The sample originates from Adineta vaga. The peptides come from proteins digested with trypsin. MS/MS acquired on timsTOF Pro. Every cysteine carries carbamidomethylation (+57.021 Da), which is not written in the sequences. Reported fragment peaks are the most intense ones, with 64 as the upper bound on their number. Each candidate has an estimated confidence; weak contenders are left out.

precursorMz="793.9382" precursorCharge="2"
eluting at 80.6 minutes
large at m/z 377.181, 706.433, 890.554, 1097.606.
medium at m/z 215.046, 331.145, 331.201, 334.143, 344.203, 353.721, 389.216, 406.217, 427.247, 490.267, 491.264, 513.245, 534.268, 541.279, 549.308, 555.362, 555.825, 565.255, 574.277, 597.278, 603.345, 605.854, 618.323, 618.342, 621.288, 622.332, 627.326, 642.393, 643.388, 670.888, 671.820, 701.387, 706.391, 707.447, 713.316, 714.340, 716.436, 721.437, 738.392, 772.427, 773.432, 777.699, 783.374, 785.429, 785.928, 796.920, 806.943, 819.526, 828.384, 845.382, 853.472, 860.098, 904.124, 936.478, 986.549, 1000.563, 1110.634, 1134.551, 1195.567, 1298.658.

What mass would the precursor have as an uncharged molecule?
Take the m/z, subtract 1.00728, multiply what remains by 2, and you get 1585.862 Da.

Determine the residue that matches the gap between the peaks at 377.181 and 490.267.
The two peaks differ by 113.086; this matches leucine or isoleucine (L/I), residue mass 113.084.

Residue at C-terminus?
That is arginine (R).

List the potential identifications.
TFQIPFHLILSDR 99%

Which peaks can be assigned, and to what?
603.345 y5; 716.436 y6; 427.247 y7++; 1000.563 y8; 377.181 b3; 490.267 b4; 1097.606 b9; 549.308 b9++; 605.854 b10++; 785.429 parent-NH3++; 389.216 int(FQI); 721.437 int(PFHLIL)

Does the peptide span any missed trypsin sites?
No site was missed.

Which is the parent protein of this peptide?
Uncharacterized protein (EDS130_LOCUS25972, A0A814X078, Adineta ricciae), residues 521 to 533 (shared; other genes: 9).

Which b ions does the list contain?
b3, b4, b9 and b10.

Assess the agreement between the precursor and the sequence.
Calculated m/z: 793.9381; error: +0.1 ppm.